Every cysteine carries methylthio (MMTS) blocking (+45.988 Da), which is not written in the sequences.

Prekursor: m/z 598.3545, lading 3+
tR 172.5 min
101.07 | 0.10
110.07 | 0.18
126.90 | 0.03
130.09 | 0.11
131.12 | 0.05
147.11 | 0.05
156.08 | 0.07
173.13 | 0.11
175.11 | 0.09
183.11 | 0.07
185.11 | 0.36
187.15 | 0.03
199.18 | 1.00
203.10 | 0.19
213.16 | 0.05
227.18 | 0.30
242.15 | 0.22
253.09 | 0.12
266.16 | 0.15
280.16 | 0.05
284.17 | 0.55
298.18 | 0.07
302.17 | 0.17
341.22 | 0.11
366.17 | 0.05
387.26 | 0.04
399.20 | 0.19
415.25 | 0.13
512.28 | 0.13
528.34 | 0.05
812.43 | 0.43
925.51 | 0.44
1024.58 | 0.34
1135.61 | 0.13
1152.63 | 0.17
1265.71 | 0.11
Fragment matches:
* 199.18 = a2
* 284.17 = y2
* 925.51 = y8
* 812.43 = y7
* 1024.58 = y9
* 227.18 = b2
* 242.15 = int. LQ
* 203.10 = int. TT
* 399.20 = y3
* 110.07 = H immonium
* 1152.63 = y10
* 302.17 = int. TTV
* 266.16 = y2-H2O
* 512.28 = y4
* 1135.61 = y10-NH3
* 415.25 = int. ITTV
* 253.09 = int. DH
* 1265.71 = y11
* 341.22 = int. VLQ
* 130.09 = y1-NH3
* 101.07 = Q immonium
* 175.11 = int. TT-CO
* 147.11 = y1
* 528.34 = b5
* 213.16 = int. VL
* 366.17 = int. IDH
Peptide call: IITTVLQVISNVIDHK
Conf.: confident, 99%
Monoisotopic mass: 1792.0458 Da
Precursor mass error: -2.3 ppm
Cleavages seen: 10 of 15
Neutral mass: 1792.042 Da
Residues the ladder does not order: T3-V5, S10-V12

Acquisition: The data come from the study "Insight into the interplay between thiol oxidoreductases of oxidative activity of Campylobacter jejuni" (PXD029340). The sample was sourced from Campylobacter jejuni subsp. jejuni 81116. Sample details: strain: 81116; genome: CP000814; material: cells; extract: periplasmic proteins (osmotic shock, TCA precipitation); medium: BHI with 5% fetal bovine serum; time: 16-18 h; setting: microaerobic, 37 °C. The digesting enzyme was trypsin. Mass spectrometer used: Q Exactive.